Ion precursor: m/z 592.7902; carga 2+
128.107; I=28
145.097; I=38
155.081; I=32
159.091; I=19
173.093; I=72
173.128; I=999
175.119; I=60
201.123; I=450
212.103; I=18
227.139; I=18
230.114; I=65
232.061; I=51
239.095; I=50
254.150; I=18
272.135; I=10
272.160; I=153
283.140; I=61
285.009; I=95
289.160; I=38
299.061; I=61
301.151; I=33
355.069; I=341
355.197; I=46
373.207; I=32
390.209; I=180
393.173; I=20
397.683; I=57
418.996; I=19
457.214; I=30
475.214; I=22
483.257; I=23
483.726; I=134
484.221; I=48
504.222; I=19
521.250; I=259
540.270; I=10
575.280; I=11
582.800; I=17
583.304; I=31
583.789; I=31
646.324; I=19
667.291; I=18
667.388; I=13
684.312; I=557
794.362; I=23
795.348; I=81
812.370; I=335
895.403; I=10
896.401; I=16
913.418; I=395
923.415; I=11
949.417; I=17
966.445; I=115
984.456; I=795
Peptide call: SIATQYMTNR
Confidence: 99%
Error: +0.2 ppm; Share of listed intensity explained: 87%; Bonds covered: 8 of 9; Neutral mass: 1183.566 Da; Residues whose order the peaks leave open: S1-I2
Assigned peaks: 173.128 (a2), 984.456 (y8), 684.312 (y5), 201.123 (b2), 913.418 (y7), 812.370 (y6), 521.250 (y4), 390.209 (y3), 272.160 (b3), 483.726 (y8-H2O^2), 966.445 (y8-H2O), 795.348 (y6-NH3), 173.093 (int AT), 230.114 (int TQ), 283.140 (int ATQ-H2O), 175.119 (y1), 397.683 (y6-H2O^2), 484.221 (y8-NH3^2), 355.197 (b4-H2O), 145.097 (int AT-CO), 289.160 (y2), 301.151 (int ATQ), 155.081 (int AT-H2O), 373.207 (b4), 583.789 (parent-H2O^2), 457.214 (y7^2), 794.362 (y6-H2O), 483.257 (b5-H2O), 393.173 (int TQY), 646.324 (b6-H2O), 504.222 (y4-NH3), 212.103 (int TQ-H2O), 254.150 (b3-H2O), 667.291 (y5-NH3), 540.270 (y9-H2O^2), 272.135 (y2-NH3), 895.403 (y7-H2O)

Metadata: The analysed material came from Homo sapiens. MS2 fragmentation method: HCD.